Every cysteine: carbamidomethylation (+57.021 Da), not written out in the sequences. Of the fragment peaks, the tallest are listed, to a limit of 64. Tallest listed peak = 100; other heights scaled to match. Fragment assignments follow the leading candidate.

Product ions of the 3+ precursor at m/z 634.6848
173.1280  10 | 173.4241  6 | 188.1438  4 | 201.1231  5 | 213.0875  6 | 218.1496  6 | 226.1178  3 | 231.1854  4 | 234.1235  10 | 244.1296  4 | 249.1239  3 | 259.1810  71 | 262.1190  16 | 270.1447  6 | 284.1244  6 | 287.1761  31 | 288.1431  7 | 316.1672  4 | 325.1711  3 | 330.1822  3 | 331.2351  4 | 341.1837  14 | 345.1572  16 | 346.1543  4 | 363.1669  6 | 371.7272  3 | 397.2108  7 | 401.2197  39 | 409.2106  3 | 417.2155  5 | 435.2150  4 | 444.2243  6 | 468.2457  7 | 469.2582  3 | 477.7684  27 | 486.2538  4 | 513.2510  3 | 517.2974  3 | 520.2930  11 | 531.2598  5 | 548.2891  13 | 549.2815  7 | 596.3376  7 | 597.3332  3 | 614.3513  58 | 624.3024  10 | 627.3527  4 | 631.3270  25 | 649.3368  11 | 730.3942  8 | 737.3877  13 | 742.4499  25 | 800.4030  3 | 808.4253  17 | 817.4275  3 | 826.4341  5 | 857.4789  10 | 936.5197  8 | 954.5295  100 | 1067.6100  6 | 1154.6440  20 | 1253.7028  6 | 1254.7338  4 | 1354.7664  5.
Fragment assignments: 218.1496 y2, 331.2351 y3, 517.2974 y5, 614.3513 y6, 742.4499 y7, 371.7272 y7^2+, 857.4789 y8, 954.5295 y9, 477.7684 y9^2+, 1067.6100 y10, 1154.6440 y11, 1253.7028 y12, 627.3527 y12^2+, 1354.7664 y13, 287.1761 b2, 401.2197 b3, 548.2891 b4, 649.3368 b5, 201.1231 y2-17, 596.3376 y6-18, 597.3332 y6-17, 936.5197 y9-18, 469.2582 y9-17^2+, 531.2598 b4-17, 631.3270 b5-18, 730.3942 b6-18, 817.4275 b7-18, 259.1810 a2, 520.2930 a4, 213.0875 PD internal, 234.1235 FN-28 internal, 244.1296 DK internal, 249.1239 FT internal, 262.1190 FN internal, 284.1244 PGE internal, 341.1837 PDK internal, 345.1572 NFT-18 internal, 363.1669 NFT internal, 397.2108 PGEL internal, 468.2457 PGELA internal, 624.3024 PDKPGE internal
ID: [Delta:H(2)C(2)]-IFNFTVSIPDKPGELAK, 0.90
Mods: an acetaldehyde adduct on the N-terminus
Share of listed intensity explained: 83%
Bonds covered: 13 of 16
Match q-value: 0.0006
Organism: Fusobacterium nucleatum
Observed mass: 1901.033 Da
Order taken from the database: I1-F2, G13-E14, A16-K17

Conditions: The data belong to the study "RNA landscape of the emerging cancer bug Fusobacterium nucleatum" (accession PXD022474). The sample was sourced from Fusobacterium nucleatum subsp. nucleatum ATCC 23726. Experimental condition: strain: ATCC 23726. The digesting enzyme was trypsin. How were the spectra acquired? On Orbitrap Fusion, using HCD.